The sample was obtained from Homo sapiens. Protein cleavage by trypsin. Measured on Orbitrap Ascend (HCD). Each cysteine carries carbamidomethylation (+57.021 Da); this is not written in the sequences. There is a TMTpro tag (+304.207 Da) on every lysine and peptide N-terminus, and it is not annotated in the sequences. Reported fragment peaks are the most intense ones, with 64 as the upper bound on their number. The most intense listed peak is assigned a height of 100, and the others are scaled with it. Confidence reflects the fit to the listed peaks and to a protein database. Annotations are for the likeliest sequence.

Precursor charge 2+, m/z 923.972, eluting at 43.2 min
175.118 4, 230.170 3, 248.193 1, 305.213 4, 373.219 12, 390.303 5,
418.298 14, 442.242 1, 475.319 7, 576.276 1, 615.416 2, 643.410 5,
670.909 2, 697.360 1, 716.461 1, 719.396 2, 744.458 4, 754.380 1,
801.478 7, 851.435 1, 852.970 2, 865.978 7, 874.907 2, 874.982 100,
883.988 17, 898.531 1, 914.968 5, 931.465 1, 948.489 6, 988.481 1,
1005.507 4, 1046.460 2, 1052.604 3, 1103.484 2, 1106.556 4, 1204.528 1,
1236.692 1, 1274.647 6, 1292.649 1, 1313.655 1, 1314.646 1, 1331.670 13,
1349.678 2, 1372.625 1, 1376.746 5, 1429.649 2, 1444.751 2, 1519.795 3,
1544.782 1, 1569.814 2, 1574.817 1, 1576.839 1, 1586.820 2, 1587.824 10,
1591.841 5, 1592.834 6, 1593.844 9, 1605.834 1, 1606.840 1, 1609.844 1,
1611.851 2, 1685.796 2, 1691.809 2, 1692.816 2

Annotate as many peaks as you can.
m/z 175.118: y1
m/z 373.219: y3
m/z 1046.460: y10
m/z 1103.484: y11
m/z 1204.528: y12
m/z 1372.625: y14
m/z 1429.649: y15
m/z 418.298: b1
m/z 475.319: b2
m/z 643.410: b4
m/z 744.458: b5
m/z 801.478: b6
m/z 898.531: b7
m/z 1052.604: b9
m/z 1236.692: b11
m/z 442.242: y4-H3PO4
m/z 697.360: y7-H3PO4
m/z 754.380: y8-H3PO4
m/z 851.435: y9-H3PO4
m/z 948.489: y10-H3PO4
m/z 1005.507: y11-H3PO4
m/z 1106.556: y12-H3PO4
m/z 1274.647: y14-H3PO4
m/z 1331.670: y15-H3PO4
m/z 1376.746: b13-H3PO4
m/z 390.303: a1
m/z 615.416: a4
m/z 716.461: a5
m/z 874.982: parent-H3PO4(2+)
m/z 914.968: parent-H2O(2+)
m/z 305.213: tag ion

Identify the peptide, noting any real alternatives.
LGPATGPPGPSAS(+79.97)PTR - 99%

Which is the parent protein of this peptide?
Palmitoyltransferase ZDHHC8 (ZDHHC8, Q9ULC8), residues 731 to 746.